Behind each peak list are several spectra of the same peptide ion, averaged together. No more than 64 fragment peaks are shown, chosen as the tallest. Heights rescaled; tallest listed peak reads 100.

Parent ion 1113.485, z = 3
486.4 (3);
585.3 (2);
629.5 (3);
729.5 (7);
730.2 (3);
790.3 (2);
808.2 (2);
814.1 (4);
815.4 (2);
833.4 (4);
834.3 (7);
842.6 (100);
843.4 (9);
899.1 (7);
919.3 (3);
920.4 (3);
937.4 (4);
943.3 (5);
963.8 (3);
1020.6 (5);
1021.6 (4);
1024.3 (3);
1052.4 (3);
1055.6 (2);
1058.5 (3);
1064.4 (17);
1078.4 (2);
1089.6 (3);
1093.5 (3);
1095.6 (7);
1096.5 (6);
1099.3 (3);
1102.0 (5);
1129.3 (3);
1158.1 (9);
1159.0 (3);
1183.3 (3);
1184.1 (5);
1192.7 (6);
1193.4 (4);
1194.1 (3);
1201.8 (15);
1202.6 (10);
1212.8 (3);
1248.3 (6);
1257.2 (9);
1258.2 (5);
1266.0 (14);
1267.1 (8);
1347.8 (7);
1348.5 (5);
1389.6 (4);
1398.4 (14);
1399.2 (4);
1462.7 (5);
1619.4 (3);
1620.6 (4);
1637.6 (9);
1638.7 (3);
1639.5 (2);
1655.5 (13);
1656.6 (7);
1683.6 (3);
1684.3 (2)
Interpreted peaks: 486.4 = y4, 585.3 = y5, 943.3 = y8, 1058.5 = y9, 842.6 = y15²⁺, 1020.6 = y18²⁺, 1064.4 = y19²⁺, 1158.1 = y21²⁺, 1201.8 = y22²⁺, 1266.0 = y23²⁺, 1347.8 = y24²⁺, 1398.4 = y25²⁺, 1462.7 = y26²⁺, 808.2 = b7, 937.4 = b8, 1024.3 = b9, 1655.5 = b15, 790.3 = b7-H2O, 919.3 = b8-H2O, 1637.6 = b15-H2O, 1257.2 = y23-H2O²⁺ or y11, 1656.6 = b15 iso1
Rank 1: GEDLETYESTSSNEIPESLQADENDVHSSR
Est. probability: 99%
Could also be: none
Modifications: none | Calculated monoisotopic mass: 3337.4342 Da | Bonds covered: 13 of 29

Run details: The sample analysed here came from Schizosaccharomyces pombe. Peptides were fragmented with CID. Fragment tolerance: 0.5 m/z.